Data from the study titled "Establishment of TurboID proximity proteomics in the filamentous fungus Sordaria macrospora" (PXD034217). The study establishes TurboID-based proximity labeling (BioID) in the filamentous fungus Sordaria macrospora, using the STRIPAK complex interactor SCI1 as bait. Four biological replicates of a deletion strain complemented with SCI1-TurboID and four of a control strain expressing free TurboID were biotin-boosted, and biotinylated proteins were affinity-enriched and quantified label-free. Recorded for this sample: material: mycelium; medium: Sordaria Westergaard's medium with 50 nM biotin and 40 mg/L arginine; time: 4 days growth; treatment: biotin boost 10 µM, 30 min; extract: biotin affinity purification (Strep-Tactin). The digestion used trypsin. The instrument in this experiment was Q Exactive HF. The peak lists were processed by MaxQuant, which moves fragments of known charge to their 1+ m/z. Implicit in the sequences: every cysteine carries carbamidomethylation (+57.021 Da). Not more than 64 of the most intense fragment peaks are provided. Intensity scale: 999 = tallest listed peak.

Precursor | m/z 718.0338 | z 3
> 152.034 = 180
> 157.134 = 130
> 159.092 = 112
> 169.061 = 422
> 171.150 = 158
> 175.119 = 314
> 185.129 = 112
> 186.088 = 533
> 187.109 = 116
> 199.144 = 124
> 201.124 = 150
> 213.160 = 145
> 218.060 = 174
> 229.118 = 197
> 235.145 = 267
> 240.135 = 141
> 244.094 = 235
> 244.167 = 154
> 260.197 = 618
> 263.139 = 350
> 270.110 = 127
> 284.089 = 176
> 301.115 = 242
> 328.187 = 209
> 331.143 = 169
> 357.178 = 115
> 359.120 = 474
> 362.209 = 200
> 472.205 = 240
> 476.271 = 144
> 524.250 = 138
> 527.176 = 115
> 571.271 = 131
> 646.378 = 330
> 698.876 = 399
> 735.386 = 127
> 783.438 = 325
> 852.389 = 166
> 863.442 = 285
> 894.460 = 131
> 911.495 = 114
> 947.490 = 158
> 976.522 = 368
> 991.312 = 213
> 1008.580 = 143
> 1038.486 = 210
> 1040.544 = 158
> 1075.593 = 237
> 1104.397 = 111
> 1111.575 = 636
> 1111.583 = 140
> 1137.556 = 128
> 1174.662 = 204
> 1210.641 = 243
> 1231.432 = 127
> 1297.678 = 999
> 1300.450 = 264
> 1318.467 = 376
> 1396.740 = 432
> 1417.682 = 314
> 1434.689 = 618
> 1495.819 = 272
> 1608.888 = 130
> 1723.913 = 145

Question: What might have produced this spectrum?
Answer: GQDQDLVVSVAEQHGITDLK
Posterior probability: 99%

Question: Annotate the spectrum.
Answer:
- 260.197: y2
- 476.271: y4
- 646.378: y6
- 783.438: y7
- 911.495: y8
- 1040.544: y9
- 1111.575: y10
- 1210.641: y11
- 1297.678: y12
- 1396.740: y13
- 698.876: y13^2+
- 1495.819: y14
- 1608.888: y15
- 1723.913: y16
- 186.088: b2
- 301.115: b3
- 894.460: y8-17
- 169.061: b2-17
- 284.089: b3-17
- 527.176: b5-17
- 171.150: internal VV-28
- 187.109: internal VS
- 199.144: internal VV
- 201.124: internal DL-28
- 213.160: internal LV
- 229.118: internal DL
- 244.094: internal QD
- 328.187: internal DLV
- 357.178: internal QDL
- 359.120: internal DQD
- 472.205: internal DQDL